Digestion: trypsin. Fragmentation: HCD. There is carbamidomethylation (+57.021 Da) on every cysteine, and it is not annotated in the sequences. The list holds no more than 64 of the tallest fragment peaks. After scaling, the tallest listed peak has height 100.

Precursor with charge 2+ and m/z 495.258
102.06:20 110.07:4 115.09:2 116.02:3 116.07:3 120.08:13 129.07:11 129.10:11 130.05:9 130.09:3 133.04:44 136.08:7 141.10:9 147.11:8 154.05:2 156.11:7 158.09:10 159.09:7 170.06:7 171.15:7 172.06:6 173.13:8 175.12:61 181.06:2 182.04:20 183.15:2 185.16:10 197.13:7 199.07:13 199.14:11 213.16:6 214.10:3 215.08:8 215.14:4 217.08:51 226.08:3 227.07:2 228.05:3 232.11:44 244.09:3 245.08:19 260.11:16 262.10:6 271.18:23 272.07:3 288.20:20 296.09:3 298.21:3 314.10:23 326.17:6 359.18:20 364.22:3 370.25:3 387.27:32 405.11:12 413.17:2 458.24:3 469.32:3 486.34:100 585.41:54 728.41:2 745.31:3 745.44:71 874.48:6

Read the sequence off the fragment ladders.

For precursor m/z 495.258 and charge 2+: neutral mass 988.501 Da.

Starting from water plus a proton (19.018), the y series reads from the C-terminus:
y1 175.12: +156.10 = R
y2 288.20: +113.08 = L/I
y3 387.27: +99.07 = V
y4 486.34: +99.07 = V
y5 585.41: +99.07 = V
y6 745.44: +160.03 = C(+57.02)
y7 874.48: +129.04 = E
From the end of the y ladder to the whole peptide (MH+): 115.03 = tentatively D

b ladder (N-terminus first), start = proton (1.007):
b2 245.08: +244.07 = possibly D + E, or M(+15.99) + P
b3 405.11: +160.03 = C(+57.02)

Combined: (115.03 Da)ECVVVLR. These steps give only the mass of each gap. Any L could be I.

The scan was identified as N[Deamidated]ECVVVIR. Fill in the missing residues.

115.03 = N[Deamidated] (calculated 115.027)
Peptide mass: 988.501 Da (calculated).

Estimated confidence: 0.99
Annotated peaks: 175.12 [y1]; 288.20 [y2]; 387.27 [y3]; 486.34 [y4]; 585.41 [y5]; 745.44 [y6]; 874.48 [y7]; 245.08 [b2]; 405.11 [b3]; 158.09 [y1-NH3]; 271.18 [y2-NH3]; 370.25 [y3-NH3]; 469.32 [y4-NH3]; 728.41 [y6-NH3]; 227.07 [b2-H2O]; 228.05 [b2-NH3]; 217.08 [a2]; 171.15 [int(VV-CO)]; 185.16 [int(VI-CO)]; 199.14 [int(VV)]; 213.16 [int(VI)]; 232.11 [int(CV-CO)]; 260.11 [int(CV)]; 298.21 [int(VVV)]; 359.18 [int(CVV)]; 458.24 [int(CVVV)]; 102.06 [Imm-E]; 133.04 [Imm-C(cam)]